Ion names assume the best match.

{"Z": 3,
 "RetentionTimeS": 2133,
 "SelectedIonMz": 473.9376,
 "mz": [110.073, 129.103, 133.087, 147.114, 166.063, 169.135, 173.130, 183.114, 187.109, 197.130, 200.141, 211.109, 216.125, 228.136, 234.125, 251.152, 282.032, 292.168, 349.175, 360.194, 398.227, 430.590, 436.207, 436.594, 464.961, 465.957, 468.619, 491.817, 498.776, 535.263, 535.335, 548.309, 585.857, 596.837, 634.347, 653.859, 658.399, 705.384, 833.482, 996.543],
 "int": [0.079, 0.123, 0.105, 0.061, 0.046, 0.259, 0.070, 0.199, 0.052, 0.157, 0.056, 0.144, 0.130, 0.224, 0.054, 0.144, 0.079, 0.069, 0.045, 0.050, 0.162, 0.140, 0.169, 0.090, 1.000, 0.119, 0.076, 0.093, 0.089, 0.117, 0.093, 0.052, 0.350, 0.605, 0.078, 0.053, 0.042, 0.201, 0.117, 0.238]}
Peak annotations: y1 +K at 147.114; y3 +SD at 349.175; y4 +S at 436.207; y6 +VV at 634.347; y7 +A at 705.384; y8 +K at 833.482; y9 +Y at 996.543; y9++ at 498.776; y10++ +V at 548.309; y11++ +P at 596.837; y11+++ at 398.227; y12++ +N at 653.859; b2 +LN at 228.136; y1-H2O at 129.103; b2-NH3 at 211.109; a2 at 200.141; PVY internal at 360.194; PVYKAV internal at 658.399
Likeliest peptide: LNPVYKAVVSSDK
Confidence in the match: 99%
Other contenders: none
Mods: none
Share of listed intensity explained: 42%
Bonds covered: 10 of 12
Protein match: Peptidylprolyl isomerase domain and WD repeat-containing protein 1 (PPWD1, Q96BP3)
Protein's organism: Homo sapiens

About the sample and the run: Source species: Homo sapiens. Digestion was done with trypsin. Fragmentation type: HCD.